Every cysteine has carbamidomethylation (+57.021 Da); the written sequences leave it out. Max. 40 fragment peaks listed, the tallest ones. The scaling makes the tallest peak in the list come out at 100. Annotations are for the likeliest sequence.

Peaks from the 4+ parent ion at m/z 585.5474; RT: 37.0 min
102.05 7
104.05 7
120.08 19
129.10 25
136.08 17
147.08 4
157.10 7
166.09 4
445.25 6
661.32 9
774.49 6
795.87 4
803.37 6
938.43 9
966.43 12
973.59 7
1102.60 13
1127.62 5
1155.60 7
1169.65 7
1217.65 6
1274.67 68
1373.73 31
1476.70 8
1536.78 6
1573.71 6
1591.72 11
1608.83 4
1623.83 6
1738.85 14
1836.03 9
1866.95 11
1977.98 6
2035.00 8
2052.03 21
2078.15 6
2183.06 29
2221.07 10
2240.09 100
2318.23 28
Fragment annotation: 774.49 (y7), 1102.60 (y10 +EAQ), 1217.65 (y11 +D), 1274.67 (y12 +G), 1373.73 (y13 +V), 1536.78 (y14 +Y), 1623.83 (y15 +S), 1738.85 (y16 +D), 1866.95 (y17 +K), 2052.03 (y19 +GQ), 2183.06 (y20 +M), 2240.09 (y21 +G), 157.10 (b2 +VG), 803.37 (b8), 966.43 (b9 +Y), 102.05 (y1-H2O), 1977.98 (y18-NH3), 2035.00 (y19-NH3), 129.10 (a2), 938.43 (a9), 104.05 (imm(M)), 136.08 (imm(Y))
Sequence: VGMGQKDSYVGDEAQSKRGILT
Estimated probability: 99%
Lower-ranked matches: none in contention
PTMs: none
Calculated mass: 2338.1587 Da
Mass error: +0.8 ppm
Matched intensity: 73%
Cleavages seen: 12 of 21
Order not shown by the fragments: G4-Q5, E13-Q15, S16-T22

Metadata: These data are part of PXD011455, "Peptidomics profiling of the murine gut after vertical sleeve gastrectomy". Taxon: Mus musculus. Conditions of this sample: extract: 80% acetonitrile supernatant, HLB solid phase extraction, reduced and alkylated peptides. No protease was added before measurement. For these measurements the instrument was Q Exactive.